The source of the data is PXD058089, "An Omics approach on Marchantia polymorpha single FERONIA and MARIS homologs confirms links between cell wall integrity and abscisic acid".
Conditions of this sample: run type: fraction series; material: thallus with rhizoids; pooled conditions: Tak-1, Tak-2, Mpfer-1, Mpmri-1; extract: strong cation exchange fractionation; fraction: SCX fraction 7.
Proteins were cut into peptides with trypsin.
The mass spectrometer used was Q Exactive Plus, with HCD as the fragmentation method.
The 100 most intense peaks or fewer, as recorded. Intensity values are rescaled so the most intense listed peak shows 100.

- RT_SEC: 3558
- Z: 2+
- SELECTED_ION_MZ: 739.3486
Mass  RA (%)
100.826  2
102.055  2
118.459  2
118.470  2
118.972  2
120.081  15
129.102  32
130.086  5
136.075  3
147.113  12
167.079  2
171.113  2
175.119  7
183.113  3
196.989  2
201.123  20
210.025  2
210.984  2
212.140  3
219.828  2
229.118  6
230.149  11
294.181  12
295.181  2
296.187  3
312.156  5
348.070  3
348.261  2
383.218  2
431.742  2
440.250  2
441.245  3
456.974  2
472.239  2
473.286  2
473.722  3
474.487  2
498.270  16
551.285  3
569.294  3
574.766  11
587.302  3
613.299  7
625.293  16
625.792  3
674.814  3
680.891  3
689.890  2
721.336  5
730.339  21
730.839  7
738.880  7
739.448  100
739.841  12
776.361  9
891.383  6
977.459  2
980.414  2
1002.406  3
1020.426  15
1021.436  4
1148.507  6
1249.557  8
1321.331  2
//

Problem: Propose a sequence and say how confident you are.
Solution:
1) EVTKEDYN(deam)GFFK (firm, 99%)

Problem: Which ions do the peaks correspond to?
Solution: 102.055 a1; 120.081 imm(F); 129.102 y1-18; 130.086 y1-17; 136.075 imm(Y); 147.113 y1; 201.123 a2; 212.140 internal TK-18; 229.118 b2; 230.149 internal TK; 294.181 y2; 295.181 y2 iso1; 312.156 b3-18; 440.250 b4-18; 441.245 y3; 498.270 y4; 569.294 b5-18; 574.766 y9^2; 587.302 b5; 613.299 y5; 625.293 y10^2; 625.792 y10^2 iso1; 674.814 y11^2; 730.339 p-18^2; 730.839 p-18^2 iso1; 776.361 y6; 891.383 y7; 980.414 b8; 1002.406 y8-18; 1020.426 y8; 1021.436 y8 iso1; 1148.507 y9; 1249.557 y10

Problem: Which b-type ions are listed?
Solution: b2, b5 and b8.